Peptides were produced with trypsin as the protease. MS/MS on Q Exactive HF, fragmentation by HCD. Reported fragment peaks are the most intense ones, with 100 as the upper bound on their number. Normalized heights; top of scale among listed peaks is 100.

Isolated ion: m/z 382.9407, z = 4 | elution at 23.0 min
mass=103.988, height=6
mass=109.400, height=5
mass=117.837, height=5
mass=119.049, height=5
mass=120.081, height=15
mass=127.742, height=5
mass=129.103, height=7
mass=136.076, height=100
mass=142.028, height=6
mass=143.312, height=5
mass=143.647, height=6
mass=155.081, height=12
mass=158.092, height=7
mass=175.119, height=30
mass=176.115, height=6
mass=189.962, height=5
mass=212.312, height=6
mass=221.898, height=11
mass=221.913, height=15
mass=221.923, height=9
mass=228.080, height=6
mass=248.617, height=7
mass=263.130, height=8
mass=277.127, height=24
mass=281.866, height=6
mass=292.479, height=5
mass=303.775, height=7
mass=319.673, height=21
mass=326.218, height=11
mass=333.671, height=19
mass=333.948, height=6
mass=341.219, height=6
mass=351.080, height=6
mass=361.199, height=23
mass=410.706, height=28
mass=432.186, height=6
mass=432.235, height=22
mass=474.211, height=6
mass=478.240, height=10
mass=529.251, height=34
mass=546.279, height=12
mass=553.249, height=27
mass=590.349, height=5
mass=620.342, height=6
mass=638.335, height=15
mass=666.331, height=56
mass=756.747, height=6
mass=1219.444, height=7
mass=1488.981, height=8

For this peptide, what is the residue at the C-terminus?
Arginine [R].

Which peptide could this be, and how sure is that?
- SRDHGLPGYNAWR (confidence 99%)

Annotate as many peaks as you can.
Y immonium = 136.076; internal-PG = 155.081; y1-NH3 = 158.092; y1 = 175.119; b4^2+ = 248.617; b5^2+ = 277.127; b6^2+ = 333.671; y2 = 361.199; b8^2+ = 410.706; internal-PGYN = 432.186; y3 = 432.235; y4-NH3 = 529.251; y4 = 546.279; b5 = 553.249; a6 = 638.335; b6 = 666.331